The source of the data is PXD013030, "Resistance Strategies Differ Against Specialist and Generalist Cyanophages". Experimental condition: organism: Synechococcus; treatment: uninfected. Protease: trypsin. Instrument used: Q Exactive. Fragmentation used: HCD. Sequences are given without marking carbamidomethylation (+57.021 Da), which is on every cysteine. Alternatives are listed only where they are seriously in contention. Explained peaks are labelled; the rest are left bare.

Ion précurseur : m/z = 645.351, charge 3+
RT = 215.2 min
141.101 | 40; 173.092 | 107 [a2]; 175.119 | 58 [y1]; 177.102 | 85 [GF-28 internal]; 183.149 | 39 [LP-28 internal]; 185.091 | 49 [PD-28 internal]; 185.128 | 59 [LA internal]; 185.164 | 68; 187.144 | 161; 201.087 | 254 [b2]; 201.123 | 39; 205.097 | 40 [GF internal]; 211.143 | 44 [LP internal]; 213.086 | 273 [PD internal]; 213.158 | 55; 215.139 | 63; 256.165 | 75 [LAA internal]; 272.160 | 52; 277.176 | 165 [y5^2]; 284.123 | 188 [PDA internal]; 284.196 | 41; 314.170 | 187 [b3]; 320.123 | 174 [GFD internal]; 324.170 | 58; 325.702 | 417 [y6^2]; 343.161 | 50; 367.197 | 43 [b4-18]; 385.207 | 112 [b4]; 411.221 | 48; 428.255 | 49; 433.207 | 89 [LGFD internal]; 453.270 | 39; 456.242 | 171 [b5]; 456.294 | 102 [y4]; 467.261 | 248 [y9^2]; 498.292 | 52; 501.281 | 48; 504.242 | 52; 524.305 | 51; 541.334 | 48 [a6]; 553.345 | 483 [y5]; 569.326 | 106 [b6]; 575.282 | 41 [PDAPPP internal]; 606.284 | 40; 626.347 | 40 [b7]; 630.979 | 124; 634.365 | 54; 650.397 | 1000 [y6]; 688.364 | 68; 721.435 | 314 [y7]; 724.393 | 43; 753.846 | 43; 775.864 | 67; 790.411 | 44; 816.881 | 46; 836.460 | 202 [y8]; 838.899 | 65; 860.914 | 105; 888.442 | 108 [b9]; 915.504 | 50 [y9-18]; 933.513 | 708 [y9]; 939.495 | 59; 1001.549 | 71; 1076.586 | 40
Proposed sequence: AELAALGFDLPDAPPPLAR 99%
Modifications: none | Formula: C89H140N22O26 | Calculated monoisotopic mass: 1933.0309 Da | Cleavages seen: 14 of 18 | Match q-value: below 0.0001 | Observed mass: 1933.031 Da | Stretches of unproven order: A1-E2, F8-D9, P16-A18